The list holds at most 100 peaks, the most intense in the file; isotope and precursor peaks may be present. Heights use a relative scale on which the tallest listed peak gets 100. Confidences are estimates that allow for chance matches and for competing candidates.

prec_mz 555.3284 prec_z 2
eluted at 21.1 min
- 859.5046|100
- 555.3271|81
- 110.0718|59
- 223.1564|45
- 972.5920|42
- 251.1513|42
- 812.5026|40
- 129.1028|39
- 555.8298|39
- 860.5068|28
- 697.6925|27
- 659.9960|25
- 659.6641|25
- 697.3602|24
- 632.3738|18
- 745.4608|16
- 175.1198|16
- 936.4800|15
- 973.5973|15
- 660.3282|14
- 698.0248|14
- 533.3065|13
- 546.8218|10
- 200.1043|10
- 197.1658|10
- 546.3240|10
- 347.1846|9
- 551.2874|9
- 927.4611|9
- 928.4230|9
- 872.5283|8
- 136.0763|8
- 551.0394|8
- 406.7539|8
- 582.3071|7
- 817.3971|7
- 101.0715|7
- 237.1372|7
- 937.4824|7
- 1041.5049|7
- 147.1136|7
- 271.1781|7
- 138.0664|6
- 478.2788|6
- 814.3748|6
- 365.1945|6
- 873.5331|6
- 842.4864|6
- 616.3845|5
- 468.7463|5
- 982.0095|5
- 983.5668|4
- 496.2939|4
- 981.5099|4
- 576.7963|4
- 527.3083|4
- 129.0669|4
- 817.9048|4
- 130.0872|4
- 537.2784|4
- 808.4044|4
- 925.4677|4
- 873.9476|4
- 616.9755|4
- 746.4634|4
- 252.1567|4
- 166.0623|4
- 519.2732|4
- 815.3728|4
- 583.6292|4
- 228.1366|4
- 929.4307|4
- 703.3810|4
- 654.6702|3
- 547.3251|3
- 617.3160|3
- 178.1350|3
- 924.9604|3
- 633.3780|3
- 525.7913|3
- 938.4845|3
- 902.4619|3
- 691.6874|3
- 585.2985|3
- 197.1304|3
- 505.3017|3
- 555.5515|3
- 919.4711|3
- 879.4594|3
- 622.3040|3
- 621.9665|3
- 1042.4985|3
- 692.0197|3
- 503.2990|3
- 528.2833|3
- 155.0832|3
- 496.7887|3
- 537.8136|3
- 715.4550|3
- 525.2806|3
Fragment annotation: y1 at 175.1198 | y5 at 533.3065 | y6 at 632.3738 | y7 at 745.4608 | y8 at 859.5046 | y9 at 972.5920 | b2 at 251.1513 | b3 at 365.1945 | b4 at 478.2788 | b3-H2O at 347.1846 | a2 at 223.1564 | p-H2O²⁺ at 546.3240 | p²⁺ at 555.3271 | LN internal at 228.1366 | imm. H at 110.0718 | b2+i at 252.1567 | p-H2O²⁺+i at 546.8218 | p-H2O²⁺+2i at 547.3251 | p²⁺+i at 555.8298 | y6+i at 633.3780 | y7+i at 746.4634 | y8+i at 860.5068 | y9+i at 973.5973
First choice: HLNLVSSIAR
Estimated confidence: 0.98
Mods: none | Calculated mass: 1108.6353 Da | Error: +6.3 ppm | Cleavages seen: 6 of 9 | Observed mass: 1108.642 Da

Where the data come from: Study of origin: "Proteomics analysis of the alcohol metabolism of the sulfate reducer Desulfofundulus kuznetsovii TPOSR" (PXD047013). The sample analysed here came from Desulfofundulus sp. TPOSR. Recorded for this sample: strain: TPOSR (DSM 110707); genome: GCF_011393055.1; material: cells; treatment: lactate (20 mM) as electron donor; time: mid-exponential phase. The peptides result from digestion with trypsin. Fragmentation by HCD; spectra measured on Orbitrap Exploris 480.